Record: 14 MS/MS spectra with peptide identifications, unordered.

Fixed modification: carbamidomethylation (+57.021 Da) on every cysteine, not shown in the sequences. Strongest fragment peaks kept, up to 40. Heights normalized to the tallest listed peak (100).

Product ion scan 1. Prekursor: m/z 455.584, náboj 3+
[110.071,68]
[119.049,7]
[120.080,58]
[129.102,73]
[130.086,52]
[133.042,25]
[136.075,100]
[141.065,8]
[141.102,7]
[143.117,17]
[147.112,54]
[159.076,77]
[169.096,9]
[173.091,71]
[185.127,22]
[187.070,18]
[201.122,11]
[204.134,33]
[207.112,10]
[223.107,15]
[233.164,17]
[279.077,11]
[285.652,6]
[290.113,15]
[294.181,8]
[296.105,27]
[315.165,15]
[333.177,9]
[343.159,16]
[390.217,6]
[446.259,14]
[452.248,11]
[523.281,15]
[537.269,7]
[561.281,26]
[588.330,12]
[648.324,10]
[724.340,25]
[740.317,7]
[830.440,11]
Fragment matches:
147.11 y1
294.18 y2
452.25 y4
523.28 y5
830.44 y8
129.10 y1-18
130.09 y1-17
169.10 b2-17
110.07 immonium H
120.08 immonium F
136.08 immonium Y
Putative peptide: KGSYVGIHATGFK (very likely)
Modifications: none
Molecular formula: C63H97N17O17
Matched intensity: 46%
Cleavages seen: 5 of 12

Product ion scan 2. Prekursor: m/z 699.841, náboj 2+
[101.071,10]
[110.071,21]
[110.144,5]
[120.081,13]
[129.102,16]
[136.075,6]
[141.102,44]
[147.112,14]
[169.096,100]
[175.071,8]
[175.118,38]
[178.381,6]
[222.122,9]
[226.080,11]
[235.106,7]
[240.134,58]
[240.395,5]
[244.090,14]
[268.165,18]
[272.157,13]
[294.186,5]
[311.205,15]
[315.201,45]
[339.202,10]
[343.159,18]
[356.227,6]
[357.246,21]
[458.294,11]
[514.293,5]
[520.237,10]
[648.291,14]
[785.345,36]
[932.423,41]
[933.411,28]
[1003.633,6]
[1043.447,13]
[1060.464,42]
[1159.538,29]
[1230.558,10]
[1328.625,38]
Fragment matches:
175.12 y1
520.24 y4
648.29 y5
785.35 y6
932.42 y7
1060.46 y8
1159.54 y9
169.10 b2
240.13 b3
339.20 b4
1043.45 y8-17
222.12 b3-18
141.10 a2
311.21 a4
268.17 internal PAV
101.07 immonium Q
110.07 immonium H
120.08 immonium F
Putative peptide: APAVQFHQETDR (near certain)
Modifications: none
Molecular formula: C60H91N19O20
Matched intensity: 64%
Cleavages seen: 8 of 11

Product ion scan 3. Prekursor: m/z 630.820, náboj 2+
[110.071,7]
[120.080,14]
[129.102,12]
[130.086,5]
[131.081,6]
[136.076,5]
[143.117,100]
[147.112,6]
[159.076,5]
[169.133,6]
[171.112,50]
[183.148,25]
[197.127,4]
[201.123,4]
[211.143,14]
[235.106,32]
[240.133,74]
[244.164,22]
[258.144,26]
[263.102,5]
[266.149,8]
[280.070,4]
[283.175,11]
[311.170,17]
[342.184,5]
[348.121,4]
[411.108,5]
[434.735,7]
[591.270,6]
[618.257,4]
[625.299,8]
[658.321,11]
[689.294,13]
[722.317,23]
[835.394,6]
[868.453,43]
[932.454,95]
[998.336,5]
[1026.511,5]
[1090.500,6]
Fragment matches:
147.11 y1
244.16 y2
722.32 y6
835.39 y7
932.45 y8
171.11 b2
258.14 b3
129.10 y1-18
130.09 y1-17
658.32 y6-64
868.45 y8-64
240.13 b3-18
311.17 b4-18
143.12 a2
131.08 internal SA-28
159.08 internal SA
183.15 internal PI-28
201.12 internal IS
211.14 internal PI
342.18 internal PIM
348.12 internal M(+15.99)EA
618.26 internal PIMM(+15.99)E
689.29 internal PIMM(+15.99)EA
Putative peptide: GISAPIMM(+15.99)EAPK (very likely); or GISAPIM(+15.99)MEAPK (long shot)
The site of the modification is ambiguous.
Modifications: oxidation on M8
Molecular formula: C54H93N13O17S2
Matched intensity: 81%
Cleavages seen: 7 of 11

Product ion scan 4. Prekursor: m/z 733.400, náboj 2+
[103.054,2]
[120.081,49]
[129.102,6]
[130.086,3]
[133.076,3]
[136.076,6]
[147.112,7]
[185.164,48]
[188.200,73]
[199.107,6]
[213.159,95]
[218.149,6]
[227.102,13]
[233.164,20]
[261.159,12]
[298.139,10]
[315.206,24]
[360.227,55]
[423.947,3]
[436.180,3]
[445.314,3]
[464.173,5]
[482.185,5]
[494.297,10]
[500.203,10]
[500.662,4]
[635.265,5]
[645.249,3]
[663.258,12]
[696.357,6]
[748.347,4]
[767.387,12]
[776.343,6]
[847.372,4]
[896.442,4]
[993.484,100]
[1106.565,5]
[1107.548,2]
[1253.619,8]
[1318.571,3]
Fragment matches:
147.11 y1
218.15 y2
494.30 y4
696.36 y6
767.39 y7
896.44 y8
993.48 y9
1106.57 y10
1253.62 y11
213.16 b2
360.23 b3
129.10 y1-18
130.09 y1-17
185.16 a2
199.11 internal PE-28
227.10 internal PE
233.16 internal LF-28
261.16 internal LF
298.14 internal PEA
663.26 internal PEASDY
120.08 immonium F
136.08 immonium Y
Putative peptide: VLFLPEASDYIAK (near certain)
Modifications: none
Molecular formula: C70H108N14O20
Matched intensity: 75%
Cleavages seen: 9 of 12

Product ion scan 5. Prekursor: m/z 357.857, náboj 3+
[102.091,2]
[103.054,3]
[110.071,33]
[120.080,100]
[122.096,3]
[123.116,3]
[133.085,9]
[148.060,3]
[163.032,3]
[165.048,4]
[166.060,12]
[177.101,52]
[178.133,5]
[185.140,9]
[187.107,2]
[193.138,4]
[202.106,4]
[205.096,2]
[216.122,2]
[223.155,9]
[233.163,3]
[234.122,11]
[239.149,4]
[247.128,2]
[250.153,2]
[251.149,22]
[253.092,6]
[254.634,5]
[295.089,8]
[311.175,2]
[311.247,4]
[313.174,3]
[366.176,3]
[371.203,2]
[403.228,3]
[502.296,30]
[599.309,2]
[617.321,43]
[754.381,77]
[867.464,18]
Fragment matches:
148.06 y1
247.13 y2
403.23 y3
502.30 y4
617.32 y5
754.38 y6
867.46 y7
205.10 b2
599.31 y5-18
177.10 a2
223.16 internal LH-28
251.15 internal LH
253.09 internal HD
366.18 internal LHD
371.20 internal DVR
110.07 immonium H
120.08 immonium F
Putative peptide: GFLHDVRVE (near certain)
Modifications: none
Molecular formula: C48H74N14O14
Matched intensity: 79%
Cleavages seen: 7 of 8

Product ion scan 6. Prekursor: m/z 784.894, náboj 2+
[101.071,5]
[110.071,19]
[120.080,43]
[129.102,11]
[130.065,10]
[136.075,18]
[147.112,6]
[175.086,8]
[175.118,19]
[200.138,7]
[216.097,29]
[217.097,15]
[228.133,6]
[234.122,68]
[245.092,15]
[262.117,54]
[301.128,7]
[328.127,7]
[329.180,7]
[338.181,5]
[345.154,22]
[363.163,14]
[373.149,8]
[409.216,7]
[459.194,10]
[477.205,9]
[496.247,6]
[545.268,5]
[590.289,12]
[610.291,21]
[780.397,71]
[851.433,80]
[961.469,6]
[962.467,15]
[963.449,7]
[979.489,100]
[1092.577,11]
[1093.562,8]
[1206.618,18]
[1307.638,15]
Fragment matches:
175.12 y1
338.18 y2
409.22 y3
851.43 y8
979.49 y9
1092.58 y10
1206.62 y11
262.12 b2
363.16 b3
477.21 b4
590.29 b5
961.47 y9-18
962.47 y9-17
245.09 b2-17
345.15 b3-18
459.19 b4-18
234.12 a2
200.14 internal NI-28
216.10 internal TN
228.13 internal NI
329.18 internal TNI
101.07 immonium Q
120.08 immonium F
136.08 immonium Y
Putative peptide: NFTNIQSGLNAAYR (near certain)
Modifications: none
Molecular formula: C68H105N21O22
Matched intensity: 72%
Cleavages seen: 8 of 13

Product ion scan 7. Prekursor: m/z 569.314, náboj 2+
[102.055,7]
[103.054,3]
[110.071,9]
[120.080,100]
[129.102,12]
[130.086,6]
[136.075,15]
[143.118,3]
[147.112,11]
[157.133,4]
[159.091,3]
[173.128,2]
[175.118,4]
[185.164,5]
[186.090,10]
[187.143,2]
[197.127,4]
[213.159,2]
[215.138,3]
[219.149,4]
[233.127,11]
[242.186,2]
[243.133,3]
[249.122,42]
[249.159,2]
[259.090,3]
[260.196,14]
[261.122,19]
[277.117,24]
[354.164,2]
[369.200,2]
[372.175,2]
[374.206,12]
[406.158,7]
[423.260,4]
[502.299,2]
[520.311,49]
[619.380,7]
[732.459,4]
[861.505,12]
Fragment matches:
147.11 y1
260.20 y2
423.26 y3
520.31 y4
619.38 y5
732.46 y6
861.51 y7
277.12 b2
406.16 b3
129.10 y1-18
130.09 y1-17
242.19 y2-18
502.30 y4-18
249.12 a2
185.16 internal LV-28
197.13 internal VP
213.16 internal LV
215.14 internal EL-28
233.13 internal PY-28
243.13 internal EL
259.09 internal EE
261.12 internal PY
354.16 internal EEL-18
372.18 internal EEL
374.21 internal PYL
102.06 immonium E
120.08 immonium F
136.08 immonium Y
Putative peptide: FEELVPYLK (near certain)
Modifications: none
Molecular formula: C56H84N10O15
Matched intensity: 89%
Cleavages seen: 7 of 8

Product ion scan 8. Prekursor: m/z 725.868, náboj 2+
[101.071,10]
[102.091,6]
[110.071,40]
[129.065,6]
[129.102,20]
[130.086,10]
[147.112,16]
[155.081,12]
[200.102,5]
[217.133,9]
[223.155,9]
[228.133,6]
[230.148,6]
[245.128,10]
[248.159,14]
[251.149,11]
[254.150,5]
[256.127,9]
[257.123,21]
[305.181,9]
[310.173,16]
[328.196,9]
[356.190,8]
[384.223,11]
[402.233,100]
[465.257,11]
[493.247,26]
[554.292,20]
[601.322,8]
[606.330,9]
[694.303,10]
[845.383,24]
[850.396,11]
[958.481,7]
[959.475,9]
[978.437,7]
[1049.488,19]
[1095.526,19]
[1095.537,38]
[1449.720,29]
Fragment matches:
147.11 y1
248.16 y2
305.18 y3
402.23 y4
601.32 y6
845.38 y8
958.48 y9
1095.54 y10
129.07 b2
200.10 b3
257.12 b4
356.19 b5
493.25 b6
606.33 b7
850.40 b9
1049.49 b11
129.10 y1-18
130.09 y1-17
230.15 y2-18
384.22 y4-18
101.07 a2
328.20 a5
465.26 a6
155.08 internal PG
223.16 internal HI-28
228.13 internal AGV
251.15 internal HI
256.13 internal PGT
110.07 immonium H
Putative peptide: GAAGVHIEDQAPGTK (near certain)
Modifications: none
Molecular formula: C61H99N19O22
Matched intensity: 78%
Cleavages seen: 11 of 14

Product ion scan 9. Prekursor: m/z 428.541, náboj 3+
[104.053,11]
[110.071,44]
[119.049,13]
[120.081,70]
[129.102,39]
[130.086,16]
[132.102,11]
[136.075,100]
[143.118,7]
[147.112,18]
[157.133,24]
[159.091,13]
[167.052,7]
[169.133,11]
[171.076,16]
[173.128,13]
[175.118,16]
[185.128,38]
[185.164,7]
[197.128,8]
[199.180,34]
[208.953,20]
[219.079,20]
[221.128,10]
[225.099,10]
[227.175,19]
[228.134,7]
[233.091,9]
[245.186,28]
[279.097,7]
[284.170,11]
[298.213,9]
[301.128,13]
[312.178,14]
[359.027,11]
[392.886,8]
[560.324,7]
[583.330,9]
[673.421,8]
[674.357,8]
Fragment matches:
147.11 y1
284.17 y2
560.32 y4
674.36 y5
279.10 b2
129.10 y1-18
130.09 y1-17
104.05 immonium M
110.07 immonium H
136.08 immonium Y
Putative peptide: YDMSLNIYHK (near certain)
Modifications: none
Molecular formula: C58H86N14O17S
Matched intensity: 35%
Cleavages seen: 5 of 9

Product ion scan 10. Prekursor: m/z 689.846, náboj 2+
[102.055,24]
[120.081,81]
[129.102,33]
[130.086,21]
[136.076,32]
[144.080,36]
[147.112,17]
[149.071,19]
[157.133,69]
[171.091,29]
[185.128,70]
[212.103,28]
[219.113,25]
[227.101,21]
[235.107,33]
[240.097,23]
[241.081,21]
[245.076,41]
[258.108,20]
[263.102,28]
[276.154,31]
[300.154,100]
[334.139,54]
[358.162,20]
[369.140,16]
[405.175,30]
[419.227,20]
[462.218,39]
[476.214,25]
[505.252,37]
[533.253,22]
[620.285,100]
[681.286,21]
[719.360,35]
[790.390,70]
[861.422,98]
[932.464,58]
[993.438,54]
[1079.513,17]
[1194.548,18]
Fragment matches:
147.11 y1
276.15 y2
462.22 y4
533.25 y5
620.29 y6
719.36 y7
790.39 y8
861.42 y9
932.46 y10
1194.55 y12
185.13 b2
300.15 b3
129.10 y1-18
130.09 y1-17
157.13 a2
219.11 internal FA
235.11 internal DF-28
240.10 internal AGE-18
258.11 internal AGE
263.10 internal DF
334.14 internal ADF
405.18 internal ADFA
102.06 immonium E
120.08 immonium F
Putative peptide: LADFAAAVSAGEEK (near certain)
Modifications: none
Molecular formula: C60H95N15O22
Matched intensity: 72%
Cleavages seen: 11 of 13

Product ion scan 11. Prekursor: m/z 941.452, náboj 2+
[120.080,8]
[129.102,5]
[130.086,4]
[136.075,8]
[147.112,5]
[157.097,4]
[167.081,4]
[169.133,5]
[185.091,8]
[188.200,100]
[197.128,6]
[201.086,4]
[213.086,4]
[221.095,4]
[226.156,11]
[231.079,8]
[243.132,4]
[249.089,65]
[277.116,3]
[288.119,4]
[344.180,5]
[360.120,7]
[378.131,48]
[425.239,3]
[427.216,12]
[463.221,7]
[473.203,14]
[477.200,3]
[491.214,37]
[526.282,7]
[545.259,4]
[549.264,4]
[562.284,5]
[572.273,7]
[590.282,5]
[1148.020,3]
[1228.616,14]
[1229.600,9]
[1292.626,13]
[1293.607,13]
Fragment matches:
147.11 y1
549.26 y4
249.09 b2
378.13 b3
491.21 b4
590.28 b5
129.10 y1-18
130.09 y1-17
1228.62 y11-64
185.09 b2-64
231.08 b2-18
360.12 b3-18
427.22 b4-64
473.20 b4-18
526.28 b5-64
572.27 b5-18
221.10 a2
463.22 a4
562.28 a5
169.13 internal VP-28
197.13 internal VP
201.09 internal EA
243.13 internal EL
288.12 internal SEA
344.18 internal TEL
Putative peptide: M(+15.99)TELVPVLSEAM(+15.99)WDTK (very likely)
Modifications: oxidation on M1 and oxidation on M12
Molecular formula: C82H132N18O28S2
Matched intensity: 61%
Cleavages seen: 6 of 15

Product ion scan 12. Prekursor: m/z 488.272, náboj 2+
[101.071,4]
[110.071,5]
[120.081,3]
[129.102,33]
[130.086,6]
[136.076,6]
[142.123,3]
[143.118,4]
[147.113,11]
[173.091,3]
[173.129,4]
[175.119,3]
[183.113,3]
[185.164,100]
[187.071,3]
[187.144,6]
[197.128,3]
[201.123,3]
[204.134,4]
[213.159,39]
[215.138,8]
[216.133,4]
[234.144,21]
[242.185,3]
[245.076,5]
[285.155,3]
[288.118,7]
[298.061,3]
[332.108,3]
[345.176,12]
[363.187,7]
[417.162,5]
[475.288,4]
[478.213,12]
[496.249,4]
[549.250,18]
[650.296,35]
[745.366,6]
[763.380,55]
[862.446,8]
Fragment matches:
147.11 y1
234.14 y2
363.19 y3
478.21 y4
549.25 y5
650.30 y6
763.38 y7
862.45 y8
213.16 b2
129.10 y1-18
130.09 y1-17
216.13 y2-18
345.18 y3-18
745.37 y7-18
185.16 a2
173.09 internal TA
187.07 internal AD
187.14 internal IT-28
197.13 internal IT-18
215.14 internal IT
245.08 internal DE
288.12 internal TAD
332.11 internal DES
417.16 internal TADE
Putative peptide: IVITADESK (near certain)
Modifications: none
Molecular formula: C42H74N10O16
Matched intensity: 88%
Cleavages seen: 8 of 8

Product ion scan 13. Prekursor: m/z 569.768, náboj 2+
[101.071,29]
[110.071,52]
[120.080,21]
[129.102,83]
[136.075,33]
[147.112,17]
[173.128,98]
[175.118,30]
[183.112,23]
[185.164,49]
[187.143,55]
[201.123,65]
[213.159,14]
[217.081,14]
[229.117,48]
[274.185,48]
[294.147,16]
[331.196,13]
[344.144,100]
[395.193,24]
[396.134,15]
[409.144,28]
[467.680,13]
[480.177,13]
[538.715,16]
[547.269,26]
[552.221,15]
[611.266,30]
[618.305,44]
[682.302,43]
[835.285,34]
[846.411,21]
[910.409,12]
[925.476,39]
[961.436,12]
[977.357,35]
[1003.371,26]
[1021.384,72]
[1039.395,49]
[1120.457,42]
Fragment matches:
147.11 y1
294.15 y2
395.19 y3
611.27 y5
682.30 y6
910.41 y8
229.12 b2
344.14 b3
129.10 y1-18
331.20 y3-64
547.27 y5-64
618.31 y6-64
846.41 y8-64
961.44 y9-64
201.12 a2
Putative peptide: IDDLATDTM(+15.99)K (near certain)
Modifications: oxidation on M9
Molecular formula: C46H79N11O20S
Matched intensity: 39%
Cleavages seen: 7 of 9

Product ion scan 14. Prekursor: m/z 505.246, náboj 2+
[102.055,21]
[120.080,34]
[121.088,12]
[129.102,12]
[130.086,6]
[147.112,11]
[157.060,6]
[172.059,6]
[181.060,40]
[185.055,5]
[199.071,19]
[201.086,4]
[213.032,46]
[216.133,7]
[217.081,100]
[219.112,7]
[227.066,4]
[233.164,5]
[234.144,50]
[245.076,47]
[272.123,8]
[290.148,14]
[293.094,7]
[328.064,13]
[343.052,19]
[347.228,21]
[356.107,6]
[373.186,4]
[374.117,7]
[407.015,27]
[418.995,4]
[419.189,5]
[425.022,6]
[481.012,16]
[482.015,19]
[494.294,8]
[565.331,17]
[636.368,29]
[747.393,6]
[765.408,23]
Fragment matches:
147.11 y1
234.14 y2
347.23 y3
494.29 y4
565.33 y5
636.37 y6
765.41 y7
245.08 b2
374.12 b3
129.10 y1-18
130.09 y1-17
216.13 y2-18
747.39 y7-18
227.07 b2-18
356.11 b3-18
217.08 a2
201.09 internal EA
219.11 internal AF
272.12 internal EAA
290.15 internal AAF
419.19 internal EAAF
102.06 immonium E
120.08 immonium F
Putative peptide: DEEAAFISK (near certain)
Modifications: none
Molecular formula: C44H68N10O17
Matched intensity: 64%
Cleavages seen: 7 of 8

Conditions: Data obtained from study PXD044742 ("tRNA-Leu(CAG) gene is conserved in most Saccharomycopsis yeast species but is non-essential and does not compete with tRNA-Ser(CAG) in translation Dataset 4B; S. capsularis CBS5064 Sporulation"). The sample derives from Saccharomycopsis capsularis. The study asks whether the conserved tRNA-Leu(CAG) gene of Saccharomycopsis yeasts causes CUG codons to be read as leucine as well as serine, particularly in meiosis and sporulation genes. This dataset holds shotgun proteomics of sporulating Saccharomycopsis capsularis strain CBS 5064 cultures, searched for CUG-site amino acid identity. The enzyme used for digestion was trypsin. The experiment used Q Exactive as its mass spectrometer. Fragment peaks have been charge-reduced to 1+ wherever their charge could be determined.